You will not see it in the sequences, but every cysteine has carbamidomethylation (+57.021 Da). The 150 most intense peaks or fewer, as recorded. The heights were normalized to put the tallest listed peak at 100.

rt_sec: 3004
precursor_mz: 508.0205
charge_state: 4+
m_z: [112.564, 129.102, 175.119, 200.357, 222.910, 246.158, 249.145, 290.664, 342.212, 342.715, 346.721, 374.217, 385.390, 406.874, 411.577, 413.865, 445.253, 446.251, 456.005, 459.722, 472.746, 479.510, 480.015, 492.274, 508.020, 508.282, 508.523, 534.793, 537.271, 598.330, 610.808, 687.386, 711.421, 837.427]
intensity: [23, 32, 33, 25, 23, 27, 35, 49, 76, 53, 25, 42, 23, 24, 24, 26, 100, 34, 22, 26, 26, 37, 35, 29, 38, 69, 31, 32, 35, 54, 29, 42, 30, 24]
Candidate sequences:
* RKPDTIEVQQM(ox)K(gg)AQAR (99%)
Elemental formula: C83H145N29O28S | Bond coverage: 8 of 15 | Precursor neutral mass: 2028.053 Da
Explained peaks: 175.119 y1; 246.158 y2; 249.145 b4²⁺; 290.664 b5-H2O²⁺; 374.217 y3; 445.253 y4; 508.020 precursor⁴⁺; 537.271 y8-NH3²⁺; 598.330 b5; 687.386 y5; 711.421 b6

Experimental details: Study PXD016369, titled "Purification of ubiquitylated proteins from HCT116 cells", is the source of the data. The sample material stems from Homo sapiens. Sample details: strain: HCT116; material: cells; health: colon carcinoma; treatment: untreated; dose: 0 M; time: 0 min; extract: di-Gly peptide enrichment of TUBE-captured ubiquitylated proteins. Enzyme: trypsin. For these measurements the instrument was Q Exactive.